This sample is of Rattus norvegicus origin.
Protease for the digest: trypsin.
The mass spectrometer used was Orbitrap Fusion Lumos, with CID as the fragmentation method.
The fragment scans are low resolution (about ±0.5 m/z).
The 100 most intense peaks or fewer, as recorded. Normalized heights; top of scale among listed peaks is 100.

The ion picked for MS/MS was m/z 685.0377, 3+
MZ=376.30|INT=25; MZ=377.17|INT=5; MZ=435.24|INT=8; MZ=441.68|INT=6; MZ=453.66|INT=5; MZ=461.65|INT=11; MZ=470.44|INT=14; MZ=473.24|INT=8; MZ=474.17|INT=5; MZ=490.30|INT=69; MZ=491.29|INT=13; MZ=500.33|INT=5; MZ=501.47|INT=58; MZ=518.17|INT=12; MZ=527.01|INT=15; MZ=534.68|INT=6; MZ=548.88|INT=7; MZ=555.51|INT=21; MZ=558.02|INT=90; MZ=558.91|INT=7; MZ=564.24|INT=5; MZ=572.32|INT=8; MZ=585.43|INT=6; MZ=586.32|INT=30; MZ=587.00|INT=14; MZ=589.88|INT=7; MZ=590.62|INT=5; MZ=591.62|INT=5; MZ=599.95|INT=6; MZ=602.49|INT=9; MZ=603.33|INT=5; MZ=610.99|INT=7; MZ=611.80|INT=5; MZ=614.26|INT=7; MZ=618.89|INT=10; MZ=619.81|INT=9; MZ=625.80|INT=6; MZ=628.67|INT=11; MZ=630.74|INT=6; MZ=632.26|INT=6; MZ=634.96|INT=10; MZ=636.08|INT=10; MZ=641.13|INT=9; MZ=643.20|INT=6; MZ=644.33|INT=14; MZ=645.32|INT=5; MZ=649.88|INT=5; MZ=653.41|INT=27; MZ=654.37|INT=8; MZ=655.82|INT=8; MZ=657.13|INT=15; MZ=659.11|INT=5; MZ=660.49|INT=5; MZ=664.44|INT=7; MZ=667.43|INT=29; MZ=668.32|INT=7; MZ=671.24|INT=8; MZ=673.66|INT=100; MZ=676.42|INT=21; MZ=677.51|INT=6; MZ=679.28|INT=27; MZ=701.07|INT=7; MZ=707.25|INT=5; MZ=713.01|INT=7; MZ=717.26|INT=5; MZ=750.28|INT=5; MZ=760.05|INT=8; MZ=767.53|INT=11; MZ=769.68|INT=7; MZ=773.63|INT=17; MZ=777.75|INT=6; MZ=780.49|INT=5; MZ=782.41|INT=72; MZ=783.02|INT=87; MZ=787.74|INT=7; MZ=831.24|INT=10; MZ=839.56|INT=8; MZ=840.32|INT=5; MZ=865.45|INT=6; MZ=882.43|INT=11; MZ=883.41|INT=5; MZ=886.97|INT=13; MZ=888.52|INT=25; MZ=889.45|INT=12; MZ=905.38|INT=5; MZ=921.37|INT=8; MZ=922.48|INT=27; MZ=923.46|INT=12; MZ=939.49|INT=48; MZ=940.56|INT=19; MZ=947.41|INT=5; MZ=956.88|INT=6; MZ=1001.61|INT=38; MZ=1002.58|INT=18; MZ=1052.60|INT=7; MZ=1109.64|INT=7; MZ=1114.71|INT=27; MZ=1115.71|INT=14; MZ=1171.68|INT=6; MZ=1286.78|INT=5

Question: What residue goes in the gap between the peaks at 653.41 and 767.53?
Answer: The spacing comes out at 114.12. That corresponds to asparagine (N), residue mass 114.04.

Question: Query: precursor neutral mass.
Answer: In daltons, 2052.091, from (m/z − 1.00728) × 3.

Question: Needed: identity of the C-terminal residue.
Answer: K, that is, lysine.

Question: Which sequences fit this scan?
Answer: [+229.1629]-MIGLEDLIGDNYNK[+229.1629]
How sure: 99%

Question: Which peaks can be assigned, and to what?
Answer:
376.30 → y1
377.17 → y1 M+1
470.44 → y6^2+
490.30 → y2
491.29 → y2 M+1
501.47 → b7^2+
527.01 → y7^2+
558.02 → b8^2+
586.32 → b9^2+
634.96 → b10-H2O^2+
641.13 → y9^2+
644.33 → b4 or b10^2+
653.41 → y3
654.37 → y3 M+1
679.28 → p-H2O^3+
767.53 → y4
773.63 → b12-H2O^2+ or b5
782.41 → b12^2+
839.56 → b13^2+
865.45 → y5-NH3
882.43 → y5
883.41 → y5 M+1
888.52 → b6
889.45 → b6 M+1
922.48 → y6-NH3
923.46 → y6-NH3 M+1
939.49 → y6
940.56 → y6 M+1
1001.61 → b7
1002.58 → b7 M+1
1052.60 → y7
1114.71 → b8
1115.71 → b8 M+1
1171.68 → b9
1286.78 → b10